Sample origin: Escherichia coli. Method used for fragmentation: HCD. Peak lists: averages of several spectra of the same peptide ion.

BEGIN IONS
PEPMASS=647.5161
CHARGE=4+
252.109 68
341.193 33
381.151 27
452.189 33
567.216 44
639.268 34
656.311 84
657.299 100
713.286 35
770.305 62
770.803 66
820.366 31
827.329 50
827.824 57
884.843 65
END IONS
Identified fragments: 657.299 y6, 252.109 b2, 770.803 b14^2+ 13C, 770.305 b14^2+, 827.824 b15^2+ 13C, 827.329 b15^2+, 567.216 b5, 713.286 b13^2+, 341.193 y3, 452.189 b4, 820.366 y7, 381.151 b3
Proposed peptides: {"HNEAN[Deamidated]GEENRDGTNNNYSNN[Deamidated]HGK": "very low", "HNEAN[Deamidated]GEENRDGTNN[Deamidated]NYSNNHGK": "very low", "HNEAN[Deamidated]GEENRDGTNNNYSN[Deamidated]NHGK": "very low", "HNEAN[Deamidated]GEENRDGTN[Deamidated]NNYSNNHGK": "very low"}
The doubt is over which residue is modified.